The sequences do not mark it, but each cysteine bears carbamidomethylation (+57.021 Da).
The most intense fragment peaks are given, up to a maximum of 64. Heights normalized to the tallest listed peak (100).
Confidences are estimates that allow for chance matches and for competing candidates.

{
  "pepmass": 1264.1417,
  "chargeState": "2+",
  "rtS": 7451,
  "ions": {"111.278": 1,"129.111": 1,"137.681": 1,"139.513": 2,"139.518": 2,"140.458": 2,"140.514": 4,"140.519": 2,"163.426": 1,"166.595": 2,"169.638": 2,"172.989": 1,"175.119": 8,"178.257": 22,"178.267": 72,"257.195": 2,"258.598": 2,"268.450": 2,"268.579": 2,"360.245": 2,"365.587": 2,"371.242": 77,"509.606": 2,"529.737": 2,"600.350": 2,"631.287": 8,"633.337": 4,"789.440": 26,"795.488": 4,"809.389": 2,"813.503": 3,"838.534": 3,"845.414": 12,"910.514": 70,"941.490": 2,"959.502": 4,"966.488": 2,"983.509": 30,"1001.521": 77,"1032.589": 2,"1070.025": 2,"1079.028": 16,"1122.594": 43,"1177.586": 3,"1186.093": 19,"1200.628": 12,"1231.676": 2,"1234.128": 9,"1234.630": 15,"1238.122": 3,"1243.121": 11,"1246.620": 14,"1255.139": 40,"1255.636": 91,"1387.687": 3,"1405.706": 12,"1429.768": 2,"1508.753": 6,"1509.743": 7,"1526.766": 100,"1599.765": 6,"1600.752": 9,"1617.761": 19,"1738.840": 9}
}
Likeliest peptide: VLIAAGNRDPDAFADPDRFDPVR
Probability: 0.90
Lower-ranked matches: nothing close
PTMs: none; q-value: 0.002; Protein: Cytochrome P450 monooxygenase protein (RHE_PD00251, Q8KLD8); Observed mass: 2526.269 Da
Identified fragments:
- b15, 1526.77
- precursor-NH3 2+, 1255.64
- y3, 371.24
- y8, 1001.52
- b9, 910.51
- b11, 1122.59
- precursor-H2O 2+, 1255.14
- y8-H2O, 983.51
- y6, 789.44
- y14, 1617.76
- b20 2+, 1079.03
- b17, 1738.84
- y14-NH3, 1600.75
- internal PDRFD, 631.29
- y1, 175.12
- b15-NH3, 1509.74
- b15-H2O, 1508.75
- y14-H2O, 1599.77
- y5, 633.34
- b8, 795.49
- y12-H2O, 1387.69
- b20-H2O 2+, 1070.03
- y14 2+, 809.39

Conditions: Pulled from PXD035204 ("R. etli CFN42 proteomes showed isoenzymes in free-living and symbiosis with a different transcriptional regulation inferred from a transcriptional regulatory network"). The sample originates from Rhizobium etli CFN 42. Cells lysed in urea/CHAPS, reduced, alkylated with IAA, ethanol-precipitated, lysines chemically acetylated, trypsin-digested, SDC removed; nano-LC-MS/MS on Orbitrap, MaxQuant label-free identification. The sample: strain: CFN42; material: bacteroids from root nodules; setting: symbiosis with Phaseolus vulgaris; time: 18 days post-inoculation. The digest was prepared with trypsin. How were the spectra acquired? On LTQ, using HCD.